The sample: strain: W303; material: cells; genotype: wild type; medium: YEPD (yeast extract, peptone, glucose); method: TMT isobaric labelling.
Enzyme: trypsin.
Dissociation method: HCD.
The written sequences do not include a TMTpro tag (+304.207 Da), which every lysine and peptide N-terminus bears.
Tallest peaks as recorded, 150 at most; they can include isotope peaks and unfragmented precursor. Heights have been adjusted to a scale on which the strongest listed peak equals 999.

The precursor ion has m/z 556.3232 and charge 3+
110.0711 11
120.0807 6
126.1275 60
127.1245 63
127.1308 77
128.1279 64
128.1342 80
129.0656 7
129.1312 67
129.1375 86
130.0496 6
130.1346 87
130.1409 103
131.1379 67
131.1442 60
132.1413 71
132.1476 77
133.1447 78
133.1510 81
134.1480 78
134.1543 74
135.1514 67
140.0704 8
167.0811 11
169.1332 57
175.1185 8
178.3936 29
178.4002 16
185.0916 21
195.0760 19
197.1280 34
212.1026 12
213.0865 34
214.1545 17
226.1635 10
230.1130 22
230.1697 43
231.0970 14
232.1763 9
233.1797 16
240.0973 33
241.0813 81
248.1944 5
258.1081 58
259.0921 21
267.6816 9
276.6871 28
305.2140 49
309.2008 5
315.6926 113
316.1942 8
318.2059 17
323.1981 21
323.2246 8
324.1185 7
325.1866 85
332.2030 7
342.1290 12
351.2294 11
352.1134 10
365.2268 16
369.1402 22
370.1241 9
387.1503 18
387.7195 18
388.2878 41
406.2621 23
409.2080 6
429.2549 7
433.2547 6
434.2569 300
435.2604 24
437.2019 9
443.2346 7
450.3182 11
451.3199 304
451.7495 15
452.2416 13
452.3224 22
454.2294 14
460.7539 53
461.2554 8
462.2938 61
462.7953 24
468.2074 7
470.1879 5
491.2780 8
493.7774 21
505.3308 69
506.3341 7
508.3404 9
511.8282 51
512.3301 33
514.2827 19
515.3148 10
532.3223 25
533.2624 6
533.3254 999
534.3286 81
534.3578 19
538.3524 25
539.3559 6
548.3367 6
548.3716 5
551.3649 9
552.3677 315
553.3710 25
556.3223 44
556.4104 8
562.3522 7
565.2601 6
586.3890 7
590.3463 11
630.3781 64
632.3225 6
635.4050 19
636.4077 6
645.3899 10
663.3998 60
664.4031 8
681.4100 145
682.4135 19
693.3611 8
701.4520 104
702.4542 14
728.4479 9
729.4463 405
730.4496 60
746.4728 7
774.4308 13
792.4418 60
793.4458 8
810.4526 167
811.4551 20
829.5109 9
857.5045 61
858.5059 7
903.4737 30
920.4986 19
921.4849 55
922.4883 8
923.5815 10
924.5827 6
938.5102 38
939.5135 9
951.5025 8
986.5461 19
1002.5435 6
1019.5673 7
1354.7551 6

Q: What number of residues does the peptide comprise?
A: 9 amino acid residues.

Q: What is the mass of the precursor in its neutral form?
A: The m/z less the proton mass (1.00728), all multiplied by 3, is 1665.948 Da.

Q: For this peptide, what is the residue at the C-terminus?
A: Lysine, written K.

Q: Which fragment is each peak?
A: 451.3199: y1 +K | 226.1635: y1 2+ | 552.3677: y2 +T | 276.6871: y2 2+ | 681.4100: y3 +E | 810.4526: y4 +E | 938.5102: y5 +Q | 434.2569: b1 +E | 533.3254: b2 +V | 630.3781: b3 +P | 729.4463: b4 +V | 857.5045: b5 +Q | 986.5461: b6 +E | 534.3578: y2-H2O | 267.6816: y2-H2O 2+ | 663.3998: y3-H2O | 332.2030: y3-H2O 2+ | 792.4418: y4-H2O | 920.4986: y5-H2O | 921.4849: y5-NH3 | 460.7539: y5-H2O 2+ | 1019.5673: y6-H2O | 515.3148: b2-H2O | 406.2621: a1 | 505.3308: a2 | 701.4520: a4 | 829.5109: a5 | 556.3223: precursor 3+ | 169.1332: VP-CO internal | 197.1280: VP internal | 213.0865: ET-H2O internal | 230.1130: QE-CO internal | 231.0970: ET internal | 240.0973: QE-H2O internal | 241.0813: EE-H2O internal | 258.1081: QE internal | 259.0921: EE internal | 325.1866: PVQ internal | 369.1402: QEE-H2O internal | 387.1503: QEE internal | 454.2294: PVQE internal | 305.2140: cleaved tag | 126.1275: reporter ion | 127.1245: reporter ion | 127.1308: reporter ion | 128.1279: reporter ion | 128.1342: reporter ion | 129.1312: reporter ion | 129.1375: reporter ion | 130.1346: reporter ion | 130.1409: reporter ion | 131.1379: reporter ion | 131.1442: reporter ion | 132.1413: reporter ion | 132.1476: reporter ion | 133.1447: reporter ion | 133.1510: reporter ion | 134.1480: reporter ion | 134.1543: reporter ion | 135.1514: reporter ion | 435.2604: b1 isotope | 452.3224: y1 isotope | 461.2554: y5-H2O 2+ isotope | 506.3341: a2 isotope | 534.3286: b2 isotope | 553.3710: y2 isotope | 664.4031: y3-H2O isotope | 682.4135: y3 isotope | 702.4542: a4 isotope | 730.4496: b4 isotope | 793.4458: y4-H2O isotope | 811.4551: y4 isotope | 858.5059: b5 isotope | 922.4883: y5-NH3 isotope | 939.5135: y5 isotope

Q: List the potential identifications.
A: EVPVQEETK
Estimated probability: 0.99
Next best: none in contention